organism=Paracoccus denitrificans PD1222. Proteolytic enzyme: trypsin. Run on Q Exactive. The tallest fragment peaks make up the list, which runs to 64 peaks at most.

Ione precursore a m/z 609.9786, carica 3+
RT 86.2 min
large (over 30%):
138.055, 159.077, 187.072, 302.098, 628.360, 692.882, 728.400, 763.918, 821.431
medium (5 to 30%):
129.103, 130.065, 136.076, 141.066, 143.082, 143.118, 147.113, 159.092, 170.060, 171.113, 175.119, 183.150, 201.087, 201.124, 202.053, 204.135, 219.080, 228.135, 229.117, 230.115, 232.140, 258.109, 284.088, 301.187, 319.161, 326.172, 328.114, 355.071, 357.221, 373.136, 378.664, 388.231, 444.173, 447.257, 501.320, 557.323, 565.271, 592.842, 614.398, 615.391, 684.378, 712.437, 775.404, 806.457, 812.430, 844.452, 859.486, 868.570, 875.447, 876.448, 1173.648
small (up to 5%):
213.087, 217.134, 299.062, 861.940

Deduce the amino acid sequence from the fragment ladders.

Precursor (3+) at m/z 609.9786: neutral mass 1826.914 Da.

From the C-terminus, the y series, with water plus one proton (19.018) as its origin:
y1 175.119: +156.101 = R
y(n) 388.231: +213.112 = a gap that could be G + R, or N + V
y(n) 501.320: +113.089 = L/I
y(n) 614.398: +113.078 = L/I
y(n) 844.452: +230.054 = a gap consistent with D + D
What remains between the final y ion and the whole peptide (MH+)? 983.47 = a stretch of undetermined residues

b series read N-terminus first; origin at a proton (1.007):
b(n) 187.072: +186.065 = a gap that could be W, or A + D, or E + G
b(n) 302.098: +115.026 = D
b(n) 373.136: +71.038 = A
b(n) 444.173: +71.037 = A

Across the two ladders, b 444.173 to the complement of y 844.452: 540.30 = a stretch of undetermined residues

These steps get as far as <186.065>DAA<540.30><230.054>LL<213.112>R, leaving the gaps open. Mass does not tell L from I, so L stands for either.

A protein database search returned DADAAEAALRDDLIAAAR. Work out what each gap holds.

186.065: DA, 186.064 by calculation
540.30: EAALR, 540.302 by calculation
230.054: DD, 230.054 by calculation
213.112: AAA, 213.111 by calculation
The whole peptide comes to 1826.912 Da, against 1826.914 measured.

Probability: 99%
Identified fragments:
int. AA 143.082
a2 159.077
y1 175.119
b2 187.072
int. AE 201.087
int. DL-CO 201.124
int. DL 229.117
int. ADA 258.109
b3-H2O 284.088
b3 302.098
b4 373.136
y4 388.231
b5 444.173
y5 501.320
y10^2+ 557.323
y11^2+ 592.842
y6 614.398
y12^2+ 628.360
y13^2+ 692.882
y14^2+ 728.400
y15^2+ 763.918
y16-H2O^2+ 812.430
y16^2+ 821.431
y8 844.452